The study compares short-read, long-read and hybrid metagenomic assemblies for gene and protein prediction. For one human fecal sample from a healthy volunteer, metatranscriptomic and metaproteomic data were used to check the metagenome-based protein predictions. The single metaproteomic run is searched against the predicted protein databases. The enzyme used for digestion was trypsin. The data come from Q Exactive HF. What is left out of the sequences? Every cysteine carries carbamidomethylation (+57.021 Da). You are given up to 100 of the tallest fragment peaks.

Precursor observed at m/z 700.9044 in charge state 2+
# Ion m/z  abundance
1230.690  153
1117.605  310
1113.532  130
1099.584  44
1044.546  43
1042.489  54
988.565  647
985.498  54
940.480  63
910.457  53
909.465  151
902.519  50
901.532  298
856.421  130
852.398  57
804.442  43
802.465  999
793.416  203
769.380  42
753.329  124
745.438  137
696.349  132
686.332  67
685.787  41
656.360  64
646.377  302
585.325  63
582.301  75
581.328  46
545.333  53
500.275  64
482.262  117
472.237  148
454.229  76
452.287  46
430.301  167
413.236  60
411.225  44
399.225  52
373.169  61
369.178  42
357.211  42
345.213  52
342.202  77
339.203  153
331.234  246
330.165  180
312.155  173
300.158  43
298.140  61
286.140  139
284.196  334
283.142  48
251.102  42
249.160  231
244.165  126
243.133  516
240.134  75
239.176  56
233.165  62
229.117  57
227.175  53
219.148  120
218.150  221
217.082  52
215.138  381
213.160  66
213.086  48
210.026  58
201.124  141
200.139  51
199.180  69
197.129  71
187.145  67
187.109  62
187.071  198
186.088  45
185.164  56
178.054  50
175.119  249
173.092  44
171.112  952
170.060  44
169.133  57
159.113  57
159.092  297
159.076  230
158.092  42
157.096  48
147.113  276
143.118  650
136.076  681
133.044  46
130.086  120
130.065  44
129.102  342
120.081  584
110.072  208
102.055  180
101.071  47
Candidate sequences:
* AVLESVGVTDVLAK [0.99]
PTMs: none
Formula: C62H109N15O21
Monoisotopic mass: 1399.7922 Da
Precursor mass error: +1.4 ppm
Explained intensity: 57%
Bond coverage: 12 of 13
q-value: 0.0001
Labelled peaks: 102.055 E immonium, 129.102 y1-H2O, 130.086 y1-NH3, 143.118 a2, 147.113 y1, 157.096 int VG, 159.113 int SV-CO, 171.112 b2, 185.164 int VL-CO, 187.109 int SV, 200.139 y2-H2O, 201.124 y2-NH3, 213.160 int VL, 215.138 int LE-CO, 217.082 int ES, 218.150 y2, 243.133 int LE, 284.196 b3, 312.155 int LES-H2O, 330.165 int LES, 331.234 y3, 342.202 int VLE, 357.211 int VGVT, 373.169 int ESVG, 399.225 int DVLA, 413.236 b4, 430.301 y4, 482.262 b5-H2O, 500.275 b5, 545.333 y5, 581.328 b6-H2O, 646.377 y6, 656.360 b7, 745.438 y7, 802.465 y8, 901.532 y9, 988.565 y10, 1117.605 y11, 1230.690 y12